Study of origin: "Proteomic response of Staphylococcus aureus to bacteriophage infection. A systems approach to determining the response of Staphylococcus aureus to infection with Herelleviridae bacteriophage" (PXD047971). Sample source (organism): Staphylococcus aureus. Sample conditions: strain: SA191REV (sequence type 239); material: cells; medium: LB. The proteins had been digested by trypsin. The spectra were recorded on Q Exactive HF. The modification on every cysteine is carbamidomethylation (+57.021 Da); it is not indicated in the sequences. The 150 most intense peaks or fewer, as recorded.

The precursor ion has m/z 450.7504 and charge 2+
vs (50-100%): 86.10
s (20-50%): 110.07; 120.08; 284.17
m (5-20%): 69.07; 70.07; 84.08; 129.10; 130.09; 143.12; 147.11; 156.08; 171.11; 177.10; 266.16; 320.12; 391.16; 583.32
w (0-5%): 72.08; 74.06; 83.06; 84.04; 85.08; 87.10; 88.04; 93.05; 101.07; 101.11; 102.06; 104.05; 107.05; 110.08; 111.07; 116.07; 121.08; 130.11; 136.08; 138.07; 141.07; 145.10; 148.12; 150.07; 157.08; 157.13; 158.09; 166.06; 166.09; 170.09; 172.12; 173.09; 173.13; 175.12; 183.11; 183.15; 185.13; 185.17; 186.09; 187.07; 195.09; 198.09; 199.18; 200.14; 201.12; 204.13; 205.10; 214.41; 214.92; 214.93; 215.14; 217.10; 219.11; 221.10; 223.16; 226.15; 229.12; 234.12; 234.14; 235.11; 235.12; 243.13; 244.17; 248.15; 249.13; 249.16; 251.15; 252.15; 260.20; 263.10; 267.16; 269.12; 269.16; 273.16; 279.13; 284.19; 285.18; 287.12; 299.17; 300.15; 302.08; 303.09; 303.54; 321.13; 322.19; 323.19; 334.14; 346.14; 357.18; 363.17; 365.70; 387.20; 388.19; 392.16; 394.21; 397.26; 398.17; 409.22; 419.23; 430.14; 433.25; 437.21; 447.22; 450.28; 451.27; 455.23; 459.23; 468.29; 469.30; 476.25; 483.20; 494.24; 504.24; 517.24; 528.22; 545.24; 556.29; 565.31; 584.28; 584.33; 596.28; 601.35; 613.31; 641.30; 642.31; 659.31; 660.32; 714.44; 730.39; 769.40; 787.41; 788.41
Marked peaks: 147.11: y1, 284.17: y2, 397.26: y3, 468.29: y4, 583.32: y5, 730.39: y6, 365.70: y6²⁺, 787.41: y7, 394.21: y7²⁺, 171.11: b2, 504.24: b5, 129.10: y1-H2O, 130.09: y1-NH3, 266.16: y2-H2O, 450.28: y4-H2O, 565.31: y5-H2O, 769.40: y7-H2O, 143.12: a2, 476.25: a5, 157.13: internal AI-CO, 177.10: internal GF-CO, 185.13: internal AI, 187.07: internal DA, 205.10: internal GF, 223.16: internal IH-CO, 235.11: internal FD-CO, 251.15: internal IH, 263.10: internal FD, 300.15: internal DAI, 320.12: internal GFD, 322.19: internal AIH, 334.14: internal FDA, 391.16: internal GFDA, 437.21: internal DAIH, 447.22: internal FDAI, 84.08: Imm-K-NH3, 86.10: Imm-L/I, 88.04: Imm-D, 101.11: Imm-K, 110.07: Imm-H, 120.08: Imm-F, 85.08: Imm-K-NH3 iso1, 87.10: Imm-L/I iso1, 111.07: Imm-H iso1, 121.08: Imm-F iso1, 130.11: y1-H2O iso1, 148.12: y1 iso1, 172.12: b2 iso1, 252.15: internal IH iso1, 267.16: y2-H2O iso1, 285.18: y2 iso1, 321.13: internal GFD iso1, 323.19: internal AIH iso1, 392.16: internal GFDA iso1, 469.30: y4 iso1, 584.33: y5 iso1, 788.41: y7 iso1
Leading candidate: IGFDAIHK (0.99)
PTMs: none
Calculated mass: 899.4865 Da
Bonds covered: 7 of 7
From protein: Probable cysteine desulfurase (csd, P63518)
Position in protein: 299-306
Measured neutral mass: 899.486 Da